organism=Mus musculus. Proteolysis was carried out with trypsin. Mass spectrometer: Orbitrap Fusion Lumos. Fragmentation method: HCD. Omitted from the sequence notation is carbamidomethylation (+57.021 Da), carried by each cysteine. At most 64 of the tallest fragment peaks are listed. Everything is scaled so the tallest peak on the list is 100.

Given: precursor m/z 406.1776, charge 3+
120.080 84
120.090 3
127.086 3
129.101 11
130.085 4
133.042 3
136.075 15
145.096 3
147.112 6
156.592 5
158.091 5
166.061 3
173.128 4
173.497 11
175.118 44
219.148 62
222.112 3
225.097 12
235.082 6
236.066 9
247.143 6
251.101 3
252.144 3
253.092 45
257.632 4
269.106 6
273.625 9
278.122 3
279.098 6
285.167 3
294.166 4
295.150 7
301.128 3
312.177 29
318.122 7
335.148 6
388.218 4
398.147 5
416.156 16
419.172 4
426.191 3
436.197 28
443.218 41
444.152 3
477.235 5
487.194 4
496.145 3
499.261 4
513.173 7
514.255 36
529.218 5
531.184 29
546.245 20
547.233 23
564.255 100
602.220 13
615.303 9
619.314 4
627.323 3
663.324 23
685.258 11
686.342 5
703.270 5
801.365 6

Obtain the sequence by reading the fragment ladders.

Charge 3+ and m/z 406.1776 put the neutral mass of the precursor at 1215.511 Da.

The y ions, taken from the C-terminus, build up from water plus a proton (19.018):
y1 175.118: +156.100 = R
y2 312.177: +137.059 = H
y3 443.218: +131.041 = M
y4 514.255: +71.037 = A
y5 615.303: +101.048 = T
y6 686.342: +71.039 = A
y7 801.365: +115.023 = D
Interval from the last y ion to the full peptide (MH+): 415.15 = a gap (residues unknown)

b ladder (N-terminus first), start = proton (1.007):
b2 253.092: +252.085 = perhaps D + H (order unknown)
b3 416.156: +163.064 = Y
b4 531.184: +115.028 = D
b5 602.220: +71.036 = A
b6 703.270: +101.050 = T

These singly charged ions give only part of the sequence: (252.085 Da)YDATAMHR.

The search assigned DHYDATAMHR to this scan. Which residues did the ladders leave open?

The gap of 252.085 is DH, calculated 252.086.
The whole peptide comes to 1215.509 Da, against 1215.511 measured.

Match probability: 0.99
Labelled peaks: 253.092 (b2); 175.118 (y1); 443.218 (y3); 514.255 (y4); 312.177 (y2); 531.184 (b4); 416.156 (b3); 136.075 (Imm-Y); 602.220 (b5); 225.097 (a2); 685.258 (b6-H2O); 615.303 (y5); 513.173 (b4-H2O); 295.150 (y2-NH3); 235.082 (b2-H2O); 279.098 (internal YD); 801.365 (y7); 269.106 (internal MH); 158.091 (y1-NH3); 156.592 (y2^2+); 398.147 (b3-H2O); 686.342 (y6); 703.270 (b6); 294.166 (y2-H2O); 487.194 (internal HYDA); 257.632 (y4^2+); 251.101 (internal YD-CO); 222.112 (y3^2+); 301.128 (internal HY); 426.191 (y3-NH3)